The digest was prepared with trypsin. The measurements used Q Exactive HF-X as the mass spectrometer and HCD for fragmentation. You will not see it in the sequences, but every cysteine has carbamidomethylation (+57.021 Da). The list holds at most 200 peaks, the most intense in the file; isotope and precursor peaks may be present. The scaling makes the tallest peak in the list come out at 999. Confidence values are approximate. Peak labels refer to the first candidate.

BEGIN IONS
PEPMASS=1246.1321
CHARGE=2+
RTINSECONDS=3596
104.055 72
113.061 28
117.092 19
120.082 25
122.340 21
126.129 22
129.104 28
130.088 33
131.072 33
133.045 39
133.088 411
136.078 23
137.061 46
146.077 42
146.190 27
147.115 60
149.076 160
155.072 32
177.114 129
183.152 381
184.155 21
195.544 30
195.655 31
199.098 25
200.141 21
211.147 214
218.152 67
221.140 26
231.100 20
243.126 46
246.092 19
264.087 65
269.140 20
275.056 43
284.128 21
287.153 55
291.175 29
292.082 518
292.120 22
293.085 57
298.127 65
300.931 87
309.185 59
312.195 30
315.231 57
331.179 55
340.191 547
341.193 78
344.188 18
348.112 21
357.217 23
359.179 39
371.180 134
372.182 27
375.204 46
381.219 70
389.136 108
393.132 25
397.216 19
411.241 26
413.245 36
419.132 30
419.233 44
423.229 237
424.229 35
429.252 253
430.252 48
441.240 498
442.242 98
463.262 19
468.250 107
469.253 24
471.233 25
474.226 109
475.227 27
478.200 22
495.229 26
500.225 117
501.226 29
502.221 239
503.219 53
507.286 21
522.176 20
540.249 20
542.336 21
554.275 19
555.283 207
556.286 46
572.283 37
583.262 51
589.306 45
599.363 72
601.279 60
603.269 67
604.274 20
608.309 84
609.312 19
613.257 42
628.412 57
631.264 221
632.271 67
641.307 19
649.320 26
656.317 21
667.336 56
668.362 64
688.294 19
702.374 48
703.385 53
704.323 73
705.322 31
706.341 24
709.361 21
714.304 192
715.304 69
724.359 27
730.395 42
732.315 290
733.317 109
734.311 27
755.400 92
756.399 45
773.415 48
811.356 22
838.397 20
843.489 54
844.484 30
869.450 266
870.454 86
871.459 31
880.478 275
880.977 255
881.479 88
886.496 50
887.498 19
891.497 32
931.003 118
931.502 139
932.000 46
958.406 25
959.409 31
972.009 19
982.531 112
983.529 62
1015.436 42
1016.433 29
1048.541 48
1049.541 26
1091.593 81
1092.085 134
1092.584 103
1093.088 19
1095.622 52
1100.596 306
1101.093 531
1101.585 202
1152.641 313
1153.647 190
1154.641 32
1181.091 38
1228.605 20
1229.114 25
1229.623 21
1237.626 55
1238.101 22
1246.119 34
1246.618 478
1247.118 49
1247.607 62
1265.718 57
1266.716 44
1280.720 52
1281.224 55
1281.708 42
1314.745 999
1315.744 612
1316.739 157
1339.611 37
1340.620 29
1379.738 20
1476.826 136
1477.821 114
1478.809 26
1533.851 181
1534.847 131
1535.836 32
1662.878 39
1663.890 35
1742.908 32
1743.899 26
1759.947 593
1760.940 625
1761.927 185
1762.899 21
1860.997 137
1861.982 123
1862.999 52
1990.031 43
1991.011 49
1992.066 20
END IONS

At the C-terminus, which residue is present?
Residue: lysine (K).

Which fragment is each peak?
| m/z | ion |
|---|---|
| 147.115 | y1 +K |
| 218.152 | y2 +A |
| 381.219 | y3 +Y |
| 468.250 | y4 +S |
| 555.283 | y5 +S |
| 668.362 | y6 +L |
| 755.400 | y7 +S |
| 869.450 | y8 +N |
| 982.531 | y9 +I |
| 1095.622 | y10 +L |
| 1152.641 | y11 +G |
| 1265.718 | y12 +I |
| 1476.826 | y14 +PN |
| 1533.851 | y15 +G |
| 1662.878 | y16 +E |
| 1759.947 | y17 +P |
| 880.478 | y17²⁺ |
| 1860.997 | y18 +T |
| 931.003 | y18²⁺ |
| 1990.031 | y19 +E |
| 1100.596 | y21²⁺ +PI |
| 292.082 | b2 +MC |
| 389.136 | b3 +P |
| 502.221 | b4 +I |
| 631.264 | b5 +E |
| 732.315 | b6 +T |
| 958.406 | b8 +PE |
| 1015.436 | b9 +G |
| 1339.611 | b12 +PNI |
| 129.104 | y1-H2O |
| 130.088 | y1-NH3 |
| 200.141 | y2-H2O |
| 730.395 | y14-NH3²⁺ |
| 1742.908 | y17-NH3 |
| 1091.593 | y21-H2O²⁺ |
| 1092.085 | y21-NH3²⁺ |
| 613.257 | b5-H2O |
| 714.304 | b6-H2O |
| 811.356 | b7-H2O |
| 264.087 | a2 |
| 474.226 | a4 |
| 603.269 | a5 |
| 704.323 | a6 |
| 1237.626 | p-NH3²⁺ |
| 183.152 | int. PI-CO |
| 211.147 | int. PI |
| 231.100 | int. ET |
| 284.128 | int. PEG |
| 340.191 | int. PIE |
| 344.188 | int. IET |
| 371.180 | int. CPI |
| 441.240 | int. PIET |
| 495.229 | int. PEGPN |
| 500.225 | int. CPIE |
| 608.309 | int. PEGPNI |
| 667.336 | int. PIETPE |
| 104.055 | imm M |
| 133.045 | imm C(cam) |
| 136.078 | imm Y |
| 184.155 | int. PI-CO isotope |
| 293.085 | b2 isotope |
| 341.193 | int. PIE isotope |
| 372.182 | int. CPI isotope |
| 442.242 | int. PIET isotope |
| 469.253 | y4 isotope |
| 475.227 | a4 isotope |
| 501.226 | int. CPIE isotope |
| 556.286 | y5 isotope |
| 604.274 | a5 isotope |
| 609.312 | int. PEGPNI isotope |
| 632.271 | b5 isotope |
| 705.322 | a6 isotope |
| 715.304 | b6-H2O isotope |
| 733.317 | b6 isotope |
| 756.399 | y7 isotope |
| 870.454 | y8 isotope |
| 871.459 | y8 2nd isotope |
| 880.977 | y17²⁺ isotope |
| 881.479 | y17²⁺ 2nd isotope |
| 931.502 | y18²⁺ isotope |
| 932.000 | y18²⁺ 2nd isotope |
| 983.529 | y9 isotope |
| 1016.433 | b9 isotope |
| 1092.584 | y21-NH3²⁺ isotope |
| 1093.088 | y21-NH3²⁺ 2nd isotope |
| 1101.093 | y21²⁺ isotope |
| 1153.647 | y11 isotope |
| 1154.641 | y11 2nd isotope |
| 1266.716 | y12 isotope |
| 1340.620 | b12 isotope |
| 1477.821 | y14 isotope |
| 1534.847 | y15 isotope |
| 1663.890 | y16 isotope |
| 1743.899 | y17-NH3 isotope |
| 1760.940 | y17 isotope |

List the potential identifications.
MCPIETPEGPNIGLINSLSSYAK [almost certain]